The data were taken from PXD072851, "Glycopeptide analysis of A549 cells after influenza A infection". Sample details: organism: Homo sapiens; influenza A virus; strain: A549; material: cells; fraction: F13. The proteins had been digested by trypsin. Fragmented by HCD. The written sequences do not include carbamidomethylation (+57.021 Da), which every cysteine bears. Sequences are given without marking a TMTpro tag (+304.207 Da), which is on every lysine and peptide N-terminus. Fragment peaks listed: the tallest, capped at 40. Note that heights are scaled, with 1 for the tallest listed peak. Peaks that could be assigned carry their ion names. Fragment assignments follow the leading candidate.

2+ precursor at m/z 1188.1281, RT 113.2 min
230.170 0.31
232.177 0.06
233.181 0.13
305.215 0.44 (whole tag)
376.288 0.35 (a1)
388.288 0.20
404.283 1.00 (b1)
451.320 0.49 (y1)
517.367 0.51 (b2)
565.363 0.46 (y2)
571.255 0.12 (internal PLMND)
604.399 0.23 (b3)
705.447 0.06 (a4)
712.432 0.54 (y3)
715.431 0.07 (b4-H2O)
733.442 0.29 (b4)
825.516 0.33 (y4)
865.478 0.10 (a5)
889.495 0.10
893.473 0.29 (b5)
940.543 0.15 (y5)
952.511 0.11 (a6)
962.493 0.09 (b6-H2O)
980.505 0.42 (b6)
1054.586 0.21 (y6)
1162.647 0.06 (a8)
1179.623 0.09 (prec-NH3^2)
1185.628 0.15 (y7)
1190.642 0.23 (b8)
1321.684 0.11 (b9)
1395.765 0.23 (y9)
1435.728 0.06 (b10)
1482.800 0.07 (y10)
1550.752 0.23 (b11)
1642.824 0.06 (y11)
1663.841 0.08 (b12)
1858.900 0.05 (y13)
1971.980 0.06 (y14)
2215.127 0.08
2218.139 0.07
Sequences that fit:
* VLSECSPLMNDIFNK	probable, 90%
Calculated monoisotopic mass: 2374.2522 Da
Intensity explained: 89%
Cleavages seen: 13 of 14
Source protein: Coatomer subunit beta (COPB1, P53618)
Location: 619-633
Organism: Homo sapiens
Precursor neutral mass: 2374.242 Da